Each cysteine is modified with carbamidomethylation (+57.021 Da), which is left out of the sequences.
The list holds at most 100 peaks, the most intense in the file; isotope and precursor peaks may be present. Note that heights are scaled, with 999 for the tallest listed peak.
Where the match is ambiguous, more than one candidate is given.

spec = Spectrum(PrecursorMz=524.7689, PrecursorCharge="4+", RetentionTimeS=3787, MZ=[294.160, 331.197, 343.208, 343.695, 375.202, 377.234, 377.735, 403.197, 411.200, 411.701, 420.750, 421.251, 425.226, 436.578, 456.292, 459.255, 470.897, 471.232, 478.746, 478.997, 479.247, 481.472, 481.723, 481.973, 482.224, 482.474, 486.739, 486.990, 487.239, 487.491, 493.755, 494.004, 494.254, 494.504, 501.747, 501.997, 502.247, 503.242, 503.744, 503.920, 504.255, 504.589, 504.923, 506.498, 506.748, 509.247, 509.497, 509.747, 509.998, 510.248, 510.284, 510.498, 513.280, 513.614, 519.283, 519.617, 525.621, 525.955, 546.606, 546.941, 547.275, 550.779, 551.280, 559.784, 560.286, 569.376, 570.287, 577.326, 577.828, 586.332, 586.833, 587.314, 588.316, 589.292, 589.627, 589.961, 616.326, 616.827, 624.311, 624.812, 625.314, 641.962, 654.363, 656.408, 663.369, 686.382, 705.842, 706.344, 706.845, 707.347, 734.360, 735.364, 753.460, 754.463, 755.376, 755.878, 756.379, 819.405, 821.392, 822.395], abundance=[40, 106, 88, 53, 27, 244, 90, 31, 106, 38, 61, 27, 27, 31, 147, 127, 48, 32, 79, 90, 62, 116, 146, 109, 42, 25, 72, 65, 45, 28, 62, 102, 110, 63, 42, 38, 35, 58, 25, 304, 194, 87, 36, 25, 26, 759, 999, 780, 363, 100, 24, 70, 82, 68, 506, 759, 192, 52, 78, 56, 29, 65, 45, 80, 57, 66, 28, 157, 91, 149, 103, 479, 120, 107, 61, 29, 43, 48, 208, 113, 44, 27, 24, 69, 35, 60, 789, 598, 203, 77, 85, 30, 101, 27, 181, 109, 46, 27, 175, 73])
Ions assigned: {"331.197": "y3 +PSK", "459.255": "y4 +Q", "587.314": "y5 +Q", "294.160": "y5^2", "686.382": "y6 +V", "343.695": "y6^2", "425.226": "y7^2 +Y", "559.784": "b10^2", "624.311": "b11^2 +E", "705.842": "b12^2 +Y", "470.897": "b12^3", "755.376": "b13^2 +V", "503.920": "b13^3", "819.405": "b14^2 +Q", "546.606": "b14^3", "589.292": "b15^3 +Q", "570.287": "y5-17", "550.779": "b10-18^2", "471.232": "b12^3 13C", "504.255": "b13^3 13C", "504.589": "b13^3 13C2", "504.923": "b13^3 13C3", "546.941": "b14^3 13C", "547.275": "b14^3 13C2", "551.280": "b10-18^2 13C", "560.286": "b10^2 13C", "588.316": "y5 13C", "589.627": "b15^3 13C", "589.961": "b15^3 13C2", "624.812": "b11^2 13C", "625.314": "b11^2 13C2", "706.344": "b12^2 13C", "706.845": "b12^2 13C2", "707.347": "b12^2 13C3", "755.878": "b13^2 13C", "756.379": "b13^2 13C2"}
Assignment: RIPPPFAHN(+0.98)SEYVQQPSK
Est. probability: 90%
Monoisotopic mass: 2095.0487 Da; Share of listed intensity explained: 36%; Bond coverage: 6 of 17; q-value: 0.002; Protein match: Leucine-rich repeat-containing protein 7 (Lrrc7, Q80TE7); Protein positions: 1047-1064; Taxon: Mus musculus

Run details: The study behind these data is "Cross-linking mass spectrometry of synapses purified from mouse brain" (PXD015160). This sample is of Mus musculus origin. Experimental condition: material: hippocampal synaptosomes; treatment: DSSO cross-linking. Cleaved with trypsin. Tandem mass spectra were obtained on LTQ Orbitrap by means of CID fragmentation.